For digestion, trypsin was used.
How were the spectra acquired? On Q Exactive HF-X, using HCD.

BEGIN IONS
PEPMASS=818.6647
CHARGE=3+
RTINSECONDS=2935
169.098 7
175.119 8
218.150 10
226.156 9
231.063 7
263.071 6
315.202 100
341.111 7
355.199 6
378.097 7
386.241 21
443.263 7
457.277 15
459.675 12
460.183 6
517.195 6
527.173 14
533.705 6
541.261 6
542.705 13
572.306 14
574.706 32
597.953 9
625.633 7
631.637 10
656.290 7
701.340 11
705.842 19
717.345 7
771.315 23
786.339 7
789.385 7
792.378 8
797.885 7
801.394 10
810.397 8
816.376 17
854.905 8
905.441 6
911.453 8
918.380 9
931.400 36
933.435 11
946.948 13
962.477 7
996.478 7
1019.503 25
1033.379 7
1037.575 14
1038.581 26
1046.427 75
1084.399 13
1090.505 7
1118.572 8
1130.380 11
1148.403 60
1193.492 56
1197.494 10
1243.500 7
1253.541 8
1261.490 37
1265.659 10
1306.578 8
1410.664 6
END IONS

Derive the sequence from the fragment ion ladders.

Precursor record: m/z 818.6647 | charge 3+ | neutral mass 2452.972 Da.

Reading the y ions from the C-terminus, with water plus a proton (19.018) as the start:
y2 218.150: +199.132 = a gap that fits A + K (order open)
y3 315.202: +97.052 = P
y4 386.241: +71.039 = A
y5 457.277: +71.036 = A
y6 572.306: +115.029 = D
y7 701.340: +129.034 = E
y8 816.376: +115.036 = D
y9 931.400: +115.024 = D
y10 1046.427: +115.027 = D
y11 1193.492: +147.065 = F
y12 1306.578: +113.086 = L/I
What remains between the final y ion and the whole peptide (MH+)? 1147.40 = a stretch of undetermined residues

Here is the b series, read from the N-terminus and starting from a proton (1.007):
b2 226.156: +225.149 = a gap that fits K + P (order open)
b3 355.199: +129.043 = E
b? 541.261: +186.062 = a gap that fits W, or A + D, or E + G (order open)
b? 656.290: +115.029 = D
b? 771.315: +115.025 = D
b? 1033.379: +262.064 = a gap that fits D + M(+15.99), or M + M (order open)
b? 1148.403: +115.024 = D
b? 1261.490: +113.087 = L/I

That gives {225.149}E{186.062}DD{262.064}DLFDDDEDAAP{199.132}; these steps do not settle the rest. L stands for leucine or isoleucine, which have the same mass.

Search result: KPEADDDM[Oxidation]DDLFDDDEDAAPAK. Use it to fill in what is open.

Gap 225.149 -> KP (225.148)
Gap 186.062 -> AD (186.064)
Gap 262.064 -> M[Oxidation]D (262.062)
Gap 199.132 -> AK (199.132)
Whole peptide: calculated 2452.970 Da, measured 2452.972.

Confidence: confident
Assigned peaks:
* 169.10 = b_3-H2O++
* 218.15 = y_2
* 226.16 = b_2
* 231.06 = int DD
* 263.07 = int DM[Oxidation]
* 315.20 = y_3
* 355.20 = b_3
* 378.10 = int DDM[Oxidation]
* 386.24 = y_4
* 457.28 = y_5
* 459.68 = b_8++
* 517.20 = b_9++
* 541.26 = b_5
* 572.31 = y_6
* 574.71 = b_10++
* 656.29 = b_6
* 701.34 = y_7
* 771.32 = b_7
* 816.38 = y_8
* 931.40 = y_9
* 1033.38 = b_9
* 1046.43 = y_10
* 1130.38 = b_10-H2O
* 1148.40 = b_10
* 1193.49 = y_11
* 1197.49 = b_11-CH4SO
* 1261.49 = b_11
* 1306.58 = y_12